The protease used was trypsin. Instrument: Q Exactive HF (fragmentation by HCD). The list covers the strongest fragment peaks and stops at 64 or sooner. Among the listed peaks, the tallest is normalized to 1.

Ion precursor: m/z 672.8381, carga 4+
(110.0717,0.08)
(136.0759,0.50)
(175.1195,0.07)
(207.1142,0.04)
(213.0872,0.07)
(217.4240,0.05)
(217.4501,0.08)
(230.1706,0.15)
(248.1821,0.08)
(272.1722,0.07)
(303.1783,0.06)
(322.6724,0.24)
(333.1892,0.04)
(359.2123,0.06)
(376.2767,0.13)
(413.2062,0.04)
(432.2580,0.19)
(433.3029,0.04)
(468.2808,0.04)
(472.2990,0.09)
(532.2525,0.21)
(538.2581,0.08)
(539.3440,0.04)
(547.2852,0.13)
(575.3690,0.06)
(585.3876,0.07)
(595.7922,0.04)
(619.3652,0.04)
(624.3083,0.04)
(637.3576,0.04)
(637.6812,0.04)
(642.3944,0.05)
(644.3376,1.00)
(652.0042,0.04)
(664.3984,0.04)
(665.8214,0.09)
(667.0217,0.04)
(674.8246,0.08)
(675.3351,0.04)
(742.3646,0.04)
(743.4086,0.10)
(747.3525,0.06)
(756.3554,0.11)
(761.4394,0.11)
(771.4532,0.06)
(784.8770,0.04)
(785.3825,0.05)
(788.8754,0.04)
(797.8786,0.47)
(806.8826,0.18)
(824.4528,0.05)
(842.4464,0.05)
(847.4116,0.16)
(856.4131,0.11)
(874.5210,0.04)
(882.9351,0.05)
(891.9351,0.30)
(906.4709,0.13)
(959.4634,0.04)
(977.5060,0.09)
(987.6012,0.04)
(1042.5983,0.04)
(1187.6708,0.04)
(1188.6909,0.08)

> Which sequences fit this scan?
[TMT6plex]-THIQDNHDGTYTVAYVPDVTGR
Conf.: 0.99

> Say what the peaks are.
110.0717 = imm H, 136.0759 = imm Y, 175.1195 = y1, 213.0872 = int. PD, 230.1706 = intact tag, 322.6724 = y6++, 333.1892 = y3, 413.2062 = int. PDVT, 432.2580 = y4, 468.2808 = b2, 538.2581 = b12+++, 547.2852 = y5, 595.7922 = b8++, 624.3083 = b9++, 644.3376 = y6, 665.8214 = b10-H2O++, 674.8246 = b10++, 743.4086 = y7, 747.3525 = b11-H2O++, 756.3554 = b11++, 797.8786 = b12-H2O++, 806.8826 = b12++, 824.4528 = b5, 847.4116 = b13-H2O++, 856.4131 = b13++, 882.9351 = b14-H2O++, 891.9351 = b14++, 906.4709 = y8, 977.5060 = y9
Likely interfering peptide: [TMT6plex]-ELIGEAAGK[TMT6plex], charge 2, m/z 673.41; its peaks: 376.2767 = y1, 472.2990 = b2, 575.3690 = y4, 761.4394 = y6, 874.5210 = y7, 987.6012 = y8